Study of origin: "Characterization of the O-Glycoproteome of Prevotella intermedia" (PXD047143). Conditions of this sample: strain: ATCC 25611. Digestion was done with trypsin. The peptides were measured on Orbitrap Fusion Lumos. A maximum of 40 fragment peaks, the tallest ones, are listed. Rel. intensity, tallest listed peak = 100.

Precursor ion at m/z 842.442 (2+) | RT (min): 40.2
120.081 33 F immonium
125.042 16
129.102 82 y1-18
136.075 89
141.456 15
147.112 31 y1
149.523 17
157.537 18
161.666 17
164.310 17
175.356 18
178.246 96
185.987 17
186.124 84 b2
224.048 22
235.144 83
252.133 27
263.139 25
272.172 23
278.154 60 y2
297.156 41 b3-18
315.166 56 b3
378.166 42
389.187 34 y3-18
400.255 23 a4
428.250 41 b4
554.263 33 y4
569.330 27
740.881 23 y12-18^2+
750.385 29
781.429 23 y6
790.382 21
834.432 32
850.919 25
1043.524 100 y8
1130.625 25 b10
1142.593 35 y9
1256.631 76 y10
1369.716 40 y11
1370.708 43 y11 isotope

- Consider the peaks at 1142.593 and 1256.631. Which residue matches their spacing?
  Gap: 114.038 | Match: asparagine (N) | Residue mass: 114.043

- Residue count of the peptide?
  14 amino acid residues.

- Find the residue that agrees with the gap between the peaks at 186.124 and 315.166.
  A gap of 129.042 fits glutamate (E), residue mass 129.043.

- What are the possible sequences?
  GKEINVFDKVFEMK
Match probability: 0.99

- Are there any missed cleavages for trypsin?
  2 (after K2 and K9).

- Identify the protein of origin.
  Thiol:disulfide interchange protein DsbD (PIOMA14_I_1931, A0A0T7AN77), residues 101 to 114 (other genes whose proteins hold it: 12).

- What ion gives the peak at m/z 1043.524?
  The ion y8 gives the peak at m/z 1043.524; it corresponds to the last 8 residues (FDKVFEMK), charge 1+.